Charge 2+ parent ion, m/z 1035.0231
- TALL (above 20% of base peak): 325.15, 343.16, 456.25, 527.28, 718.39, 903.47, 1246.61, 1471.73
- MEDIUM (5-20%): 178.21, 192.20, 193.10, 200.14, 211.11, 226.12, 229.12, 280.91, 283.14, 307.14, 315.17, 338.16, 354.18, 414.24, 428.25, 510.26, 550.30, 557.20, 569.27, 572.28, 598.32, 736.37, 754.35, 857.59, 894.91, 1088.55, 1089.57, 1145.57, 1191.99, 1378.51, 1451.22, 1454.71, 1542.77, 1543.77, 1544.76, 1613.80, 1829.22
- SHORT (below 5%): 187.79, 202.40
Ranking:
#1 [+42.0106]-VSNIAAPQTGGQGQPAGGAFAK, probability 90%
Modifications: acetylation on the N-terminus
Elemental formula: C89H141N27O30
Error: -1.0 ppm
Bonds covered: 11 of 21
From protein: Hypothetical lipoprotein (Fjoh_0248, A5FND4)
Protein positions: 37-58
Species: Flavobacterium johnsoniae
Interpreted peaks: y2-H2O 200.14 | b2-H2O 211.11 | int. PQ 226.12 | b2 229.12 | int. GQP 283.14 | a3 315.17 | b3-H2O 325.15 | b3 343.16 | int. GQPA 354.18 | a4 428.25 | b4 456.25 | b5-NH3 510.26 | b5 527.28 | y6 550.30 | int. PQTGGQ 569.27 | b6 598.32 | y8 718.39 | y16++ 736.37 | y10 903.47 | y12 1088.55 | y13 1145.57 | y14 1246.61 | y16-NH3 1454.71 | y16 1471.73 | y17 1542.77 | y17 13C 1543.77 | y18 1613.80

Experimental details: Sample origin: Flavobacterium johnsoniae UW101. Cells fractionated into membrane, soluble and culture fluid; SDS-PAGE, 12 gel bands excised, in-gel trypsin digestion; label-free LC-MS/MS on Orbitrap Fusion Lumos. Experimental condition: strain: UW101; extract: SDS-PAGE gel bands, trypsin digest. Enzymatic digestion was performed using trypsin. Analysis was carried out on Orbitrap Fusion Lumos.